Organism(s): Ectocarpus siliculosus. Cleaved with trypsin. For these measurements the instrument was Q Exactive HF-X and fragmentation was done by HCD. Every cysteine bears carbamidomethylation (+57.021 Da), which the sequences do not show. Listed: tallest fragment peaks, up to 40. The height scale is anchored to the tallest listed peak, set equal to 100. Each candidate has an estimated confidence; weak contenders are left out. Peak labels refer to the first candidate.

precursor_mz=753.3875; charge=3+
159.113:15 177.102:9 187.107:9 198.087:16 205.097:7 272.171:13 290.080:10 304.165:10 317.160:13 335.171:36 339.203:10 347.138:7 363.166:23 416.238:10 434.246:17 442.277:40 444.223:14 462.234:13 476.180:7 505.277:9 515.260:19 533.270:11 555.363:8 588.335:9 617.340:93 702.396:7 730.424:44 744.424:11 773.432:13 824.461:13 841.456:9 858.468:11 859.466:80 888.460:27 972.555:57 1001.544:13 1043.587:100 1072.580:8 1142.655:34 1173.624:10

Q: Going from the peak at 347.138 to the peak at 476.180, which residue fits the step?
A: For a gap of 129.042, the match is glutamate (E), with residue mass 129.043.

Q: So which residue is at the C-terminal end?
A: R, arginine.

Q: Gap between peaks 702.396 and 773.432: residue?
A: Difference 71.036, in line with alanine (A) (residue mass 71.037).

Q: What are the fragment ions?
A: 442.277 y4 | 555.363 y5 | 702.396 y6 | 773.432 y7 | 888.460 y8 | 1001.544 y9 | 1072.580 y10 | 1173.624 y11 | 187.107 b2 | 347.138 b3 | 476.180 b4 | 824.461 y8-CH4SO | 159.113 a2

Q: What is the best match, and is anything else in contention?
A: SVCEPLQTGITAIDAM[+15.9949]IPIGR (0.99)
Apparently also in the isolation window: GTGFVAIEIPFTPR [z=2] - 272.171 y2 | 363.166 b4 | 462.234 b5 | 533.270 b6 | 617.340 y5 | 730.424 y6 | 859.466 y7 | 972.555 y8 | 1043.587 y9 | 1142.655 y10